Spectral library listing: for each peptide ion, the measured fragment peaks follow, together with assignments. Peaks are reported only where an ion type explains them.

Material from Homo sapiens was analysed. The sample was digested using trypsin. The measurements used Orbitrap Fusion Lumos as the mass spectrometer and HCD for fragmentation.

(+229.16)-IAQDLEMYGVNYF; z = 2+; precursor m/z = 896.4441
120.08 6 immonium F
136.08 44 immonium Y
157.10 2 int(GV)
166.09 2 y1
214.12 3 int(VN)
221.09 4 int(YG)
230.17 10 cleaved tag
243.13 2 int(LE)
250.12 26 int(NY-CO)
261.09 2 int(EM)
267.12 3 int(MY-CO)
271.14 5 int(GVN)
278.11 8 int(NY)
295.11 2 int(MY)
315.26 4 a1
320.16 2 int(YGV)
329.15 6 y2
343.26 10 b1
352.13 4 int(MYG)
414.29 7 b2
426.17 4 y3-NH3
434.20 5 int(YGVN)
514.35 1 a3
542.35 9 b3
657.38 47 b4
742.46 3 a5
745.32 1 y6-NH3
770.46 24 b5
871.51 11 a6
881.50 2 b6-H2O
899.50 100 b6
1002.55 6 a7
1012.53 4 b7-H2O
1030.54 58 b7
1165.61 7 a8
1193.61 15 b8
1232.61 2 b9-H2O
1250.63 33 b9
1321.70 4 a10
1349.69 4 b10
1463.74 3 b11
Conf.: 0.99

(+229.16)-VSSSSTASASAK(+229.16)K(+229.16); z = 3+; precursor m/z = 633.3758
230.17 100 cleaved tag
301.24 21 a1
329.24 26 b1
376.28 43 y1
402.79 6 y3++
416.27 10 b2
446.31 10 y4++
481.82 6 y5++
503.30 8 b3
525.34 9 y6++
525.84 10 y6++ 13C
560.86 7 y7++
590.33 9 b4
627.38 7 prec-H2O+++
627.71 27 prec-NH3+++
654.90 6 y9++
655.40 8 y9++ 13C
677.37 9 b5
698.41 7 y10++
698.92 8 y10++ 13C
733.53 7 y2
778.42 9 b6
785.45 28 y12++
785.95 42 y12++ 13C
849.45 11 b7
891.60 11 y4
936.48 7 b8
1049.67 9 y6
1094.55 6 b10
Conf.: 0.99

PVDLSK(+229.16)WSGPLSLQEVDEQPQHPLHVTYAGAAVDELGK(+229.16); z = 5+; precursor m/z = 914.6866
110.07 6 immonium H
169.13 17 a2
197.13 7 b2
215.10 4 int(VD)
230.17 12 cleaved tag
245.08 8 int(DE)
258.11 3 int(QE)
312.16 16 b3
344.15 3 int(EVD)
376.28 15 y1
397.24 5 a4
425.24 4 b4
426.26 7 b6-H2O++
433.30 100 y2
435.27 7 b6++
528.31 3 b7++
546.38 35 y3
571.82 5 b8++
657.41 4 y4-H2O
673.40 5 int(DLSK(+229.16))
675.42 18 y4
705.40 4 b11++
710.37 4 int(PQHPLH)
739.91 6 b12-H2O++
748.92 4 b12++
790.45 49 y5
869.51 11 b6
889.52 13 y6
934.01 8 b15++
960.55 7 y7
983.53 3 b16++
1016.52 3 b25+++
1055.60 6 b7
1088.60 5 y9
1142.64 8 b8
1180.62 3 y20++
1199.66 6 b9
Conf.: 0.99